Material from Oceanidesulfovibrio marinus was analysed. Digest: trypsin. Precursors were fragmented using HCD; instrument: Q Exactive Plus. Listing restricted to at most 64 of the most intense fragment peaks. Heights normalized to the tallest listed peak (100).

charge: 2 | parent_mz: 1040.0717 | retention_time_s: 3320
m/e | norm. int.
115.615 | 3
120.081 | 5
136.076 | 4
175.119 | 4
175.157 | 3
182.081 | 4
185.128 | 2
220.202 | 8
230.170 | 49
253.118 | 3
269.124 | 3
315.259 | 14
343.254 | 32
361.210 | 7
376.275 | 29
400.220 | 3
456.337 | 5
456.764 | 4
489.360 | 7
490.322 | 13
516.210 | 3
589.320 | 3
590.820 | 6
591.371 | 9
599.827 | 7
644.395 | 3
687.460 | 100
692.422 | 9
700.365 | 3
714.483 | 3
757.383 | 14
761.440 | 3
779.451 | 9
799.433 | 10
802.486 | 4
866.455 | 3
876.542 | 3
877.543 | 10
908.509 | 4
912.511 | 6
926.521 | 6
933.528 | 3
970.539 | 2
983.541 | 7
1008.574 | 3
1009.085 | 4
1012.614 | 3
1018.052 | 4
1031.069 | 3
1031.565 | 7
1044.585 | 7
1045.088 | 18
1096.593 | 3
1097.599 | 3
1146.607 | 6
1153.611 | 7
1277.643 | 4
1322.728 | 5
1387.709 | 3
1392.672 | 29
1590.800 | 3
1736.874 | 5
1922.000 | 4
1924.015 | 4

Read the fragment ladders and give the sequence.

Charge 2+ and m/z 1040.0717 put the neutral mass of the precursor at 2078.129 Da.

y ions, from the C-terminus, starting at water plus a proton (19.018):
y1 376.275: +357.257 = K(+229.16)
y2 489.360: +113.085 = L/I
y4 687.460: +198.100 = a gap, perhaps P + T
y5 802.486: +115.026 = D
y6 933.528: +131.042 = M
y7 1096.593: +163.065 = Y
y8 1153.611: +57.018 = G
y10 1387.709: +234.098 = a gap, perhaps A + Y, or F + S, or H + P
y ion 1736.874: +349.165 = an unread stretch
Between the last y ion and the whole peptide (MH+): 342.26 = L/I with the terminal +229.16

b ions, from the N-terminus, starting at a proton (1.007):
b1 343.254: +342.247 = L/I with the terminal +229.16
b2 490.322: +147.068 = F
b3 591.371: +101.049 = T
b4 692.422: +101.051 = T
b5 779.451: +87.029 = S
b6 926.521: +147.070 = F
b7 983.541: +57.020 = G
b8 1146.607: +163.066 = Y
b9 1277.643: +131.036 = M
b10 1392.672: +115.029 = D

Result: [+229.1629]-LFTTSFGYMD[gap 198.100]LK[+229.1629], incomplete where a mass is shown. L = Leu or Ile.

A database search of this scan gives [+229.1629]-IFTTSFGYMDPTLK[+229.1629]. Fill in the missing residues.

PT accounts for the 198.100 gap (calc. 198.100).
Whole peptide: calculated 2078.116 Da, measured 2078.129.

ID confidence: confident
Fragment matches: y1+ (376.275) | y2+ (489.360) | y4+ (687.460) | y5+ (802.486) | y6+ (933.528) | y7+ (1096.593) | y8+ (1153.611) | y10+ (1387.709) | y13+ (1736.874) | b1+ (343.254) | b2+ (490.322) | b3+ (591.371) | b4+ (692.422) | b5+ (779.451) | b6+ (926.521) | b7+ (983.541) | b8+ (1146.607) | b9+ (1277.643) | b10+ (1392.672) | b5-H2O+ (761.440) | b6-H2O+ (908.509) | a1+ (315.259) | prec-H2O++ (1031.069) | immonium F (120.081) | immonium Y (136.076) | intact tag (230.170) | prec-H2O++ M+1 (1031.565) | y7+ M+1 (1097.599)